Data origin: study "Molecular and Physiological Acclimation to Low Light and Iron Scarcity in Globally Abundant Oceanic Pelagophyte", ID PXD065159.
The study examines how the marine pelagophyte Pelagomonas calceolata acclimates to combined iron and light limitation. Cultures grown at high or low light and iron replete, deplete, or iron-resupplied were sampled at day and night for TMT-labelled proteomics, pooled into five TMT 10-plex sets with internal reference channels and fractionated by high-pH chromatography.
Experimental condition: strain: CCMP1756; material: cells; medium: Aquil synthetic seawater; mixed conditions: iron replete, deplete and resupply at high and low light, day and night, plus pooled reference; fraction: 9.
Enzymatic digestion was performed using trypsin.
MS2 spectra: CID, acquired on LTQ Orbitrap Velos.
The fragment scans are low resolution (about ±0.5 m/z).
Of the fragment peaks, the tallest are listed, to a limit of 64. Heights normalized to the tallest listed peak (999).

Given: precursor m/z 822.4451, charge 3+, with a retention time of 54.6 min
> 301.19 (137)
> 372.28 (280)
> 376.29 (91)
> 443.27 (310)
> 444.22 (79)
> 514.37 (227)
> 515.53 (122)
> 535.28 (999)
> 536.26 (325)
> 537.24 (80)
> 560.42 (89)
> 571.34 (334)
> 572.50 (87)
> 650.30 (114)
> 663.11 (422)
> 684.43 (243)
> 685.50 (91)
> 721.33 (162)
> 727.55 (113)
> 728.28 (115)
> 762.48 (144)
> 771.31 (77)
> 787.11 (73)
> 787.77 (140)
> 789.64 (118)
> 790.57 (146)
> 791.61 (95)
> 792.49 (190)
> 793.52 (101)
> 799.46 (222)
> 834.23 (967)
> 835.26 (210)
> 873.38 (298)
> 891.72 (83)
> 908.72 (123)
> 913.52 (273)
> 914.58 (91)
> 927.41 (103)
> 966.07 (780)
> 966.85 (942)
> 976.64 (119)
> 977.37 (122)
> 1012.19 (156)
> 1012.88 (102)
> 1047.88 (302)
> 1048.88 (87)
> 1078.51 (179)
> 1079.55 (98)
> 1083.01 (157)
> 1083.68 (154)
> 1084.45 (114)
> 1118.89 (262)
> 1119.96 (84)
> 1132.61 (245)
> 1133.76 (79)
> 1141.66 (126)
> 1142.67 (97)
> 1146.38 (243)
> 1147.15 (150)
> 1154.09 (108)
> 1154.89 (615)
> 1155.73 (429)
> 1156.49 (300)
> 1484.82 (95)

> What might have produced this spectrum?
(tmt)-AAAAGLDGGVEFVK(tmt)ADSC(cam)LR (confidence 99%)

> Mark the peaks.
535.28 is y4, 650.30 is y5, 721.33 is y6, 1078.51 is y7, 663.11 is y9++, 727.55 is y10++, 834.23 is y13++, 891.72 is y14++, 976.64 is y16++, 1012.19 is y17++, 1047.88 is y18++, 1083.01 is y19++, 301.19 is b1, 372.28 is b2, 443.27 is b3, 514.37 is b4, 684.43 is b6, 799.46 is b7, 913.52 is b9, 1141.66 is b11, 873.38 is b14++, 908.72 is b15++, 966.07 is b16++, 1146.38 is b19++, 571.34 is b5 or b11++, 444.22 is b3 M+1, 536.26 is y4 M+1, 685.50 is b6 M+1, 914.58 is b9 M+1, 1079.55 is y7 M+1, 1142.67 is b11 M+1

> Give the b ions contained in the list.
b1, b2, b3, b4, b6, b7, b9, b11, b14, b15, b16 and b19.

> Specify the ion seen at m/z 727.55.
At m/z 727.55: y10++, corresponding to the last 10 residues (EFVKADSCLR), charge 2+.

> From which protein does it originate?
Uncharacterized protein (PECAL_5P27350, A0A8J2T1V6), residues 135 to 154.